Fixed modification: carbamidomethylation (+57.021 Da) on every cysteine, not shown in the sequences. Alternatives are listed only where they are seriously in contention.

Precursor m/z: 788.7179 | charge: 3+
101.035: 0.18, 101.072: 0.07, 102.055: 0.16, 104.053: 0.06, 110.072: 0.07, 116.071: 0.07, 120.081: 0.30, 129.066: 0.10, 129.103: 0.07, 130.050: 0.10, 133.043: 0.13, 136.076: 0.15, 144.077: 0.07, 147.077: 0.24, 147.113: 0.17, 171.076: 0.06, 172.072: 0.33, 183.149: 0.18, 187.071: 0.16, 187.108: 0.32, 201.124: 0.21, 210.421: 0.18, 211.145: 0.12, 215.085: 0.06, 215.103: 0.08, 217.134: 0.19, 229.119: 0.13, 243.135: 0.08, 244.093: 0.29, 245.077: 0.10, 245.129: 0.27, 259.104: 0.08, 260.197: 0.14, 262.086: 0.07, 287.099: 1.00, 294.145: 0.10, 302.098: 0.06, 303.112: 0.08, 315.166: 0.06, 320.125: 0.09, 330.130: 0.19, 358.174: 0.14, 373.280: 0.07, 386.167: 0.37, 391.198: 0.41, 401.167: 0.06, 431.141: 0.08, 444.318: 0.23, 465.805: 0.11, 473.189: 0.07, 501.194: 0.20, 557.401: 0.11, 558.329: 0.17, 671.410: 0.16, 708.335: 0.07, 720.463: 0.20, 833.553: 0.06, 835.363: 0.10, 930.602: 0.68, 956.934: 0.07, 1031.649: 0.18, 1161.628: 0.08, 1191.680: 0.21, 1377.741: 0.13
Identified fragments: 147.113 (y1 +K) | 260.197 (y2 +L) | 373.280 (y3 +I) | 444.318 (y4 +A) | 557.401 (y5 +I) | 720.463 (y6 +Y) | 833.553 (y7 +L) | 930.602 (y8 +P) | 465.805 (y8 2+) | 1031.649 (y9 +T) | 1191.680 (y10 +C) | 1377.741 (y12 +GE) | 101.035 (b1 +[Carbamyl]-G) | 172.072 (b2 +A) | 287.099 (b3 +D) | 386.167 (b4 +V) | 501.194 (b5 +D) | 129.103 (y1-H2O) | 144.077 (a2) | 259.104 (a3) | 358.174 (a4) | 183.149 (internal-PL-CO) | 187.071 (internal-AD) | 187.108 (internal-DV-CO) | 201.124 (internal-DL-CO) | 211.145 (internal-PL) | 215.103 (internal-DV) | 229.119 (internal-DL) | 243.135 (internal-LE) | 245.077 (internal-ED) | 262.086 (internal-CT) | 302.098 (internal-DEG) | 330.130 (internal-DVD) | 401.167 (internal-ADVD) | 431.141 (internal-EDEG) | 473.189 (internal-DLED) | 558.329 (internal-PLYIA) | 671.410 (internal-PLYIAI) | 102.055 (imm E) | 133.043 (imm C(cam)) | 136.076 (imm Y)
Candidate sequences:
* [Carbamyl]-GADVDLEDEGECTPLYIAILK | 90%
Modified residues: carbamylation on the N-terminus
Molecular formula: C102H162N24O38S
Monoisotopic mass: 2363.1203 Da
Precursor error: +4.9 ppm
Share of listed intensity explained: 70%
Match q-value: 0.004
Neutral mass: 2363.132 Da

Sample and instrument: The analysed material came from Actinia fragacea. Sample details: extract: SDT buffer protein extract, trypsin digest. The digesting enzyme was trypsin. Instrument: Q Exactive HF, HCD.